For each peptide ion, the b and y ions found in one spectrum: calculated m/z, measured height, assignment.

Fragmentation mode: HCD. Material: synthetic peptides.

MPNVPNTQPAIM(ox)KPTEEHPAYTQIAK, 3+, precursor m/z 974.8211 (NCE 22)
-----
442.212;100.00 (b(4)+)
1241.126;75.44 (y(22)++)
343.143;21.53 (b(3)+)
1021.025;18.91 (y(18)++)
891.493;15.53 (y(8)+)
882.414;12.36 (b(8)+)
1016.485;10.18 (b(18)++)
1484.738;9.95 (y(13)+)
742.873;9.45 (y(13)++)
883.434;8.11 (b(16)++)
229.101;6.18 (b(2)+)
1028.552;4.64 (y(9)+)
1135.578;3.91 (y(20)++)
754.355;3.75 (b(7)+)
1050.504;3.68 (b(10)+)
218.150;3.50 (y(2)+)
1347.681;3.45 (y(24)++)
331.234;3.37 (y(3)+)
560.340;3.07 (y(5)+)
-----

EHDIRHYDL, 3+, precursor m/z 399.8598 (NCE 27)
-----
533.739;100.00 (b(8)++)
132.102;69.14 (y(1)+)
408.722;47.46 (y(6)++)
382.136;32.62 (b(3)+)
247.129;32.54 (y(2)+)
534.765;30.05 (y(8)++)
267.109;28.54 (b(2)+)
326.164;26.93 (b(5)++)
394.694;24.58 (b(6)++)
466.235;22.79 (y(7)++)
476.225;13.90 (b(7)++)
352.180;12.46 (y(5)++)
651.321;11.52 (b(5)+)
788.380;10.73 (b(6)+)
703.352;9.96 (y(5)+)
410.192;5.36 (y(3)+)
547.251;3.63 (y(4)+)
931.463;2.16 (y(7)+)
816.436;1.35 (y(6)+)
-----

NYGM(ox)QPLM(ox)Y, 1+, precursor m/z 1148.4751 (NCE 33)
-----
539.253;100.00 (y(4)+)
329.117;60.79 (y(2)+)
482.170;24.43 (b(4)+)
335.135;18.88 (b(3)+)
610.229;16.16 (b(5)+)
278.114;14.32 (b(2)+)
442.201;13.82 (y(3)+)
667.312;7.50 (y(5)+)
820.366;6.35 (b(7)+)
707.282;3.11 (b(6)+)
-----

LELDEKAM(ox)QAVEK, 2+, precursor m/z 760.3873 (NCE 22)
-----
728.383;100.00 (b(6)+)
639.324;39.87 (y(11)++)
276.155;10.36 (y(2)+)
243.134;10.31 (b(2)+)
792.392;9.41 (y(7)+)
1244.619;7.04 (b(11)+)
920.487;6.97 (y(8)+)
471.245;6.43 (b(4)+)
600.288;5.59 (b(5)+)
703.845;5.10 (y(12)++)
1049.530;4.75 (y(9)+)
147.113;4.67 (y(1)+)
1145.551;4.57 (b(10)+)
1373.662;4.27 (b(12)+)
525.268;3.80 (y(9)++)
375.224;3.36 (y(3)+)
799.420;2.94 (b(7)+)
622.813;2.91 (b(11)++)
-----